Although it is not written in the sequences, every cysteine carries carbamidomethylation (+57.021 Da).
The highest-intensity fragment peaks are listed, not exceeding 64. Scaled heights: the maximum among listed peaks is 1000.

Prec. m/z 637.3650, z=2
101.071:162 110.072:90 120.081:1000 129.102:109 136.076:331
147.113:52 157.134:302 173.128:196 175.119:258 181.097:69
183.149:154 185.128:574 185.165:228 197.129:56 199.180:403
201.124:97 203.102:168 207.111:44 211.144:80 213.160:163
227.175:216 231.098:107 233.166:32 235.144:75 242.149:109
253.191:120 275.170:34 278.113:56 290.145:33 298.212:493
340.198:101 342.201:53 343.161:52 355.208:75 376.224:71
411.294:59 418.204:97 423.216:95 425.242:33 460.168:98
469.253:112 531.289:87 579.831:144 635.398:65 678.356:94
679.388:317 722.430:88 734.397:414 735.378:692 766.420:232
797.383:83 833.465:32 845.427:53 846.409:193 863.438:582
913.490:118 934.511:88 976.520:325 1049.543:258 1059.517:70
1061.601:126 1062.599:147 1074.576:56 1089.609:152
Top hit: ALLLQGFIQDR 0.99
Calculated mass: 1272.7190 Da; Precursor mass error: -2.8 ppm; From protein: Apoptosis regulator BAX (BAX, Q07812); Position in protein: 24-34
Explained peaks: y1 = 175.119, y2 = 290.145, y3 = 418.204, y4 = 531.289, y5 = 678.356, y6 = 735.378, y7 = 863.438, y8 = 976.520, y9 = 1089.609, b2 = 185.128, b3 = 298.212, b4 = 411.294, y7-H2O = 845.427, y7-NH3 = 846.409, y7-H2O++ = 423.216, a2 = 157.134, int(LL-CO) = 199.180, int(LL) = 227.175, int(LQ) = 242.149, Imm-Q = 101.071, Imm-F = 120.081

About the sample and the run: Sampled organism(s): Homo sapiens. Sample conditions: run type: fraction series; strain: Hep3B; material: cells; health: hepatocellular carcinoma; method: Q Exactive, data-dependent LC-MS/MS; fraction: fraction 17. Method used for fragmentation: HCD.